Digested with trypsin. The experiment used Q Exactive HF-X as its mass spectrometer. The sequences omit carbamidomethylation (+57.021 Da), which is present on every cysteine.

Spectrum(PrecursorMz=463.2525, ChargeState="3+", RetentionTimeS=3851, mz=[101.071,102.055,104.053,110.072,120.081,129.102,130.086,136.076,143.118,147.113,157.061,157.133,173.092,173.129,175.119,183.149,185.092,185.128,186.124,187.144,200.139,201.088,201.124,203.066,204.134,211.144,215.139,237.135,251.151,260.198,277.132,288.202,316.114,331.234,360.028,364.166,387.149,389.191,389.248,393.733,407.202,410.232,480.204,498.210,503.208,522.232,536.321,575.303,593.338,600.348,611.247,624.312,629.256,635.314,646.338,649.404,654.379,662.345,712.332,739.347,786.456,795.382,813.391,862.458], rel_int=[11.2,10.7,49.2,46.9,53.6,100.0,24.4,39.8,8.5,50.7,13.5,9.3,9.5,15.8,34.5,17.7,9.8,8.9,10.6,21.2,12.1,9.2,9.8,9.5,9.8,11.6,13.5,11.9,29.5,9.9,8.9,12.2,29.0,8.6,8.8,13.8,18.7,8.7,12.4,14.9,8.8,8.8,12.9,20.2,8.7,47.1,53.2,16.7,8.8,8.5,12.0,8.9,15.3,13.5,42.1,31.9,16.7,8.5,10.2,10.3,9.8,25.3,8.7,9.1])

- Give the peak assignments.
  {"imm H": 110.072, "imm F": 120.081, "y1": 175.119, "y3-H2O++": 186.124, "b2": 203.066, "y2": 288.202, "y3": 389.248, "y6++": 393.733, "b5": 503.208, "y4": 536.321, "y10++": 593.338, "y5": 649.404, "b7": 739.347, "y6": 786.456}

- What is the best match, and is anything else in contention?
  SDGKDVHIFTLR, very likely, 90%

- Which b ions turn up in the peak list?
  b2, b5 and b7.

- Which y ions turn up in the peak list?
  y1, y2, y3, y4, y5, y6 and y10.

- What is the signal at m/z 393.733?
  It is y6++ at m/z 393.733: the last 6 residues (HIFTLR), charge 2+.